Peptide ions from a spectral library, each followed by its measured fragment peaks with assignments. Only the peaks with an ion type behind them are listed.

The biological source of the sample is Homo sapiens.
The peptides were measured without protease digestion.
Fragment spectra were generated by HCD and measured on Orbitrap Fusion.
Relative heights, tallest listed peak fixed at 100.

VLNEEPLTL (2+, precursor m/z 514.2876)
84.044 <3%> [imm(E-H2O)]; 86.096 <100%> [imm(L/I)]; 102.055 <3%> [imm(E)]; 132.102 <49%> [y1]; 183.149 <6%> [PL-CO internal]; 185.165 <16%> [a2]; 211.144 <6%> [PL internal]; 213.160 <11%> [b2]; 215.139 <7%> [y2-H2O]; 216.098 <3%> [NE-CO internal]
228.134 <4%> [LN internal]; 233.149 <40%> [y2]; 244.093 <9%> [NE internal]; 294.181 <4%> [PLT-H2O internal]; 312.192 <7%> [PLT internal]; 327.203 <3%> [b3]; 355.125 <3%> [NEE-H2O internal]; 373.135 <10%> [NEE internal]; 425.276 <7%> [y4-H2O]; 443.287 <20%> [y4]
456.245 <4%> [b4]; 486.219 <3%> [LNEE internal]; 505.282 <17%> [prec-H2O 2+]; 557.293 <3%> [a5]; 585.288 <21%> [b5]; 682.340 <6%> [b6]; 795.424 <25%> [b7]; 797.404 <5%> [y7-H2O]; 878.462 <6%> [b8-H2O]; 879.453 <5%> [b8-NH3]
896.472 <16%> [b8]
Posterior probability: 99%

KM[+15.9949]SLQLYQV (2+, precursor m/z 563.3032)
84.045 <25%> [imm(Q-NH3)]; 84.081 <53%> [imm(K-NH3)]; 86.097 <72%> [imm(L/I)]; 101.071 <24%> [imm(Q)]; 118.087 <14%> [y1]; 136.076 <100%> [imm(Y)]; 173.129 <13%> [SL-CO internal]; 183.113 <9%> [SL-H2O internal]; 201.124 <6%> [SL internal]; 212.140 <6%> [b2-CH4SO]
228.135 <33%> [y2-H2O]; 229.119 <20%> [y2-NH3]; 242.151 <5%> [LQ internal]; 246.146 <33%> [y2]; 249.161 <12%> [LY-CO internal]; 277.156 <7%> [LY internal]; 292.131 <15%> [YQ internal]; 405.215 <5%> [QLY internal]; 409.210 <9%> [y3]; 440.736 <14%> [b7 2+]
476.257 <11%> [b4]; 504.765 <49%> [b8 2+]; 522.297 <5%> [y4]; 554.297 <11%> [prec-H2O 2+]; 554.791 <8%> [prec-NH3 2+]; 604.316 <27%> [b5]; 653.402 <9%> [b6-CH4SO]; 700.374 <5%> [b6-NH3]; 717.399 <56%> [b6]; 816.465 <9%> [b7-CH4SO]
880.464 <52%> [b7]; 1008.521 <9%> [b8]
Posterior probability: 99%

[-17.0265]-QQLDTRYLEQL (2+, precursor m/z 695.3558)
101.071 <10%> [imm(Q)]; 102.055 <6%> [imm(E)]; 132.102 <13%> [y1]; 136.075 <7%> [imm(Y)]; 212.103 <5%> [a2]; 240.098 <28%> [b2]; 242.150 <22%> [y2-H2O]; 243.134 <23%> [y2-NH3]; 258.108 <11%> [EQ internal]; 258.156 <5%> [TR internal]
260.160 <28%> [y2]; 325.188 <5%> [a3]; 353.182 <6%> [b3]; 371.191 <5%> [y3-H2O]; 372.176 <9%> [y3-NH3]; 389.203 <15%> [y3]; 421.221 <3%> [TRY internal]; 468.209 <7%> [b4]; 501.257 <7%> [b8 2+]; 534.304 <4%> [TRYL internal]
565.778 <28%> [b9 2+]; 567.298 <3%> [y9-NH3 2+]; 569.257 <8%> [b5]; 620.805 <7%> [b10-H2O 2+]; 629.808 <23%> [b10 2+]; 665.350 <6%> [y5]; 686.350 <14%> [prec-H2O 2+]; 697.365 <3%> [a6]; 725.358 <33%> [b6]; 821.455 <7%> [y6]
860.427 <12%> [a7]; 888.421 <27%> [b7]; 922.499 <9%> [y7]; 973.510 <17%> [a8]; 1001.505 <86%> [b8]; 1020.508 <4%> [y8-NH3]; 1037.525 <9%> [y8]; 1102.552 <13%> [a9]; 1112.530 <4%> [b9-H2O]; 1130.547 <100%> [b9]
1258.607 <22%> [b10]
Posterior probability: 99%